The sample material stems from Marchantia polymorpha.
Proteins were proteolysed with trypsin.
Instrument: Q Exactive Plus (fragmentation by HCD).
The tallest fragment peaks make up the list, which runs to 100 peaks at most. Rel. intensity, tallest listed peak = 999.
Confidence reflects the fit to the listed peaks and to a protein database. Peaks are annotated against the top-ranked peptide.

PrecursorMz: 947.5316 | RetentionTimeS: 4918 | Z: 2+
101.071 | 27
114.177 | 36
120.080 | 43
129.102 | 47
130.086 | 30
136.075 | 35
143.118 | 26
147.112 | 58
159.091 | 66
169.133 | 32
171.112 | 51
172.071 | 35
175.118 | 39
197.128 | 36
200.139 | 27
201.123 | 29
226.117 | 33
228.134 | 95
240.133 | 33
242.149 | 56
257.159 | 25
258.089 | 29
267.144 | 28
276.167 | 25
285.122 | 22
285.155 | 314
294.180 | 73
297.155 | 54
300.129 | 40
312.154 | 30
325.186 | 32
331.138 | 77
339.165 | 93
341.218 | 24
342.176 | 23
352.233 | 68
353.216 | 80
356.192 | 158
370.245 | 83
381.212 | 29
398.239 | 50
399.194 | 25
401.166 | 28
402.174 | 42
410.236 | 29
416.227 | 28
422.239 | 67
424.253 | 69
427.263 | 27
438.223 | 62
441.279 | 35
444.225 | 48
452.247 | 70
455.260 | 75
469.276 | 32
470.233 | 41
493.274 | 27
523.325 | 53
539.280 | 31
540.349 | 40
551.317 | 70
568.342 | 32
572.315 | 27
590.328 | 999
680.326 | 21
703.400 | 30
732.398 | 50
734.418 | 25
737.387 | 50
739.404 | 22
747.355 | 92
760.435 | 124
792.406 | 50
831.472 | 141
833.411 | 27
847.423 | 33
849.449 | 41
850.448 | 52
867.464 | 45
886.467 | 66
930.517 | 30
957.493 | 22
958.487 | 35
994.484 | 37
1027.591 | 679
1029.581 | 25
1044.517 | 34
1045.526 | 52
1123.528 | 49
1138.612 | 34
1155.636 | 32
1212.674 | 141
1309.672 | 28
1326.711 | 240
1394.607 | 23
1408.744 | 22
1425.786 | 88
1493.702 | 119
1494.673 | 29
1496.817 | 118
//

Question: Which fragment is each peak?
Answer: 101.071: immonium Q, 120.080: immonium F, 129.102: y1-H2O, 130.086: y1-NH3, 143.118: int. GI-CO, 147.112: y1, 169.133: int. PV-CO, 171.112: int. GI, 172.071: int. NG, 197.128: int. PV, 200.139: a2, 226.117: int. QP, 228.134: b2, 242.149: int. GIA, 257.159: a3, 267.144: b3-H2O, 285.155: b3, 294.180: y2, 297.155: int. PAGA, 300.129: int. NGQ, 325.186: int. QPV, 341.218: int. GIAV, 342.176: int. AVNG, 356.192: int. NGIA, 370.245: a4, 381.212: b4-NH3, 398.239: b4, 399.194: int. VNGQ, 422.239: y4, 441.279: a5, 444.225: int. PAGAF, 452.247: b5-NH3, 469.276: b5, 493.274: y5, 540.349: a6, 551.317: b6-NH3, 568.342: b6, 590.328: y6, 739.404: b8, 760.435: y8, 831.472: y9, 849.449: b9-H2O, 850.448: b9-NH3, 867.464: b9, 1027.591: y11, 1138.612: y12-NH3, 1155.636: y12, 1212.674: y13, 1309.672: y14-NH3, 1326.711: y14, 1408.744: y15-NH3, 1425.786: y15, 1496.817: y16

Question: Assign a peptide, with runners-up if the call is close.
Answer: LNGIAVNGQPVAGIPAGAFK
Match confidence: high, 99%
Probable co-eluting peptide: SGWAPC(+57.02)IEFDTQGAVTR (2+, m/z 947.94): 175.118: y1, 276.167: y2, 331.138: b3, 402.174: b4, 732.398: y7, 847.423: y8, 1123.528: y10, 1493.702: y13